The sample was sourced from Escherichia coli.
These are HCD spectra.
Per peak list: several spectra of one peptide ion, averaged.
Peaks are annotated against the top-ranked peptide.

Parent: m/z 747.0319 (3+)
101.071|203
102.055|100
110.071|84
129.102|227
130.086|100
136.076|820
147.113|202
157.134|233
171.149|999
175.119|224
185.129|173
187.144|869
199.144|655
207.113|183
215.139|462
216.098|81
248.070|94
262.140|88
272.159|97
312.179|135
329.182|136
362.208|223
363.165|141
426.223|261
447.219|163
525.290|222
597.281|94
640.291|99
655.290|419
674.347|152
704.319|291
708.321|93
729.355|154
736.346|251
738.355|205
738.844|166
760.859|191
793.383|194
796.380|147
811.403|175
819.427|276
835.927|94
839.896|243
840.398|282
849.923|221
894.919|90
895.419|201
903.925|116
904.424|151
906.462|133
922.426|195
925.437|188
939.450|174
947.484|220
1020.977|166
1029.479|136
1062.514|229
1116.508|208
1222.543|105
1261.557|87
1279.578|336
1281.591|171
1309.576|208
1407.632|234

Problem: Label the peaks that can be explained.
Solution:
y1 +K 147.11
y2 +D 262.14
y4 +NA 447.22
y6 +NI 674.35
y7 +H 811.40
y9 +SM 1029.48
y10 +S 1116.51
y11 +Y 1279.58
y11^2 640.29
y13 +GA 1407.63
y13^2 704.32
y14^2 +L 760.86
y15^2 +A 796.38
y16^2 +S 839.90
y17^2 +Q 903.93
y18^2 +A 939.45
y19^2 +Y 1020.98
b2 +VV 199.14
b3 +Y 362.21
b16^2 840.40
y1-18 129.10
y1-17 130.09
y11-18 1261.56
y17-18^2 894.92
y17-17^2 895.42
a2 171.15
internal AL-28 157.13
internal AL 185.13
internal QS 216.10
internal SAL 272.16
internal SALG 329.18
internal YAQ 363.17
immonium Q 101.07
immonium H 110.07
immonium Y 136.08
y17^2 13C 904.42

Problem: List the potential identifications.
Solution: VVYAQSALGAYSSMHNINADK (0.99)